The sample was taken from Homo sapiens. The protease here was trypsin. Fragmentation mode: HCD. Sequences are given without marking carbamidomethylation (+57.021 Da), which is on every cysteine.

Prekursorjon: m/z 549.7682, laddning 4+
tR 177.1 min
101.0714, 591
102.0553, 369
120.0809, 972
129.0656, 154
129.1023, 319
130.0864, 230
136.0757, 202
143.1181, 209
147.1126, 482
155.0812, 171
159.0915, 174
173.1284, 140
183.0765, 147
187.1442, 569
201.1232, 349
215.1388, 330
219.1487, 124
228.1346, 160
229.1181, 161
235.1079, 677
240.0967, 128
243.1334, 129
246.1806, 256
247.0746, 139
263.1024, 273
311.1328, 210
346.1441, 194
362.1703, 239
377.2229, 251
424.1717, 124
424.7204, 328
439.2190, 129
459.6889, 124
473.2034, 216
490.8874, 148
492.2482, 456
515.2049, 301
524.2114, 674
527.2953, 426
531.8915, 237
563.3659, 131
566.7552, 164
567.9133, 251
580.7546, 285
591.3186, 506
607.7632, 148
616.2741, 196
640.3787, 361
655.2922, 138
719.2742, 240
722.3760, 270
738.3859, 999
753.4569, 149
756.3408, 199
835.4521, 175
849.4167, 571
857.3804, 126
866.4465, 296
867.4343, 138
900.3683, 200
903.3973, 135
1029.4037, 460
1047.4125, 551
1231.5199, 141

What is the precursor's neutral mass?
The expression (m/z − 1.00728) × 4 evaluates to 2195.044 Da.

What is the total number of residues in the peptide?
Its length is 19 residues.

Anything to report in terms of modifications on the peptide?
No modifications to list.

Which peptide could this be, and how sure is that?
EAQSRCGEEIAVQFVDMVK, 99%

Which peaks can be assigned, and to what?
- 101.0714: imm(Q)
- 102.0553: a1+
- 120.0809: imm(F)
- 129.1023: y1-H2O+
- 130.0864: y1-NH3+
- 147.1126: y1+
- 183.0765: b2-H2O+
- 215.1388: int. EI-CO
- 228.1346: int. VQ
- 243.1334: int. EI
- 246.1806: y2+
- 247.0746: int. DM
- 311.1328: b3-H2O+
- 346.1441: int. VDM
- 362.1703: int. FVD
- 377.2229: y3+
- 424.7204: y7-H2O++
- 459.6889: b8++
- 492.2482: y4+
- 515.2049: b9-H2O++
- 524.2114: b9++
- 580.7546: b10++
- 591.3186: y5+
- 607.7632: b11-NH3++
- 616.2741: b11++
- 738.3859: y6+
- 849.4167: y7-NH3+
- 866.4465: y7+
- 900.3683: b8-H2O+
- 1029.4037: b9-H2O+
- 1047.4125: b9+
- 1231.5199: b11+

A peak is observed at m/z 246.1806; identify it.
That's y2+ at m/z 246.1806, in other words the last 2 residues (VK), charge 1+.

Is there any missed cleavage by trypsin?
Count: 1. Location: after R5.

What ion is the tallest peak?
Ion: y6+. m/z: 738.3859. Corresponds to the last 6 residues (FVDMVK), charge 1+.

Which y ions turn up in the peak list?
y1, y2, y3, y4, y5, y6 and y7.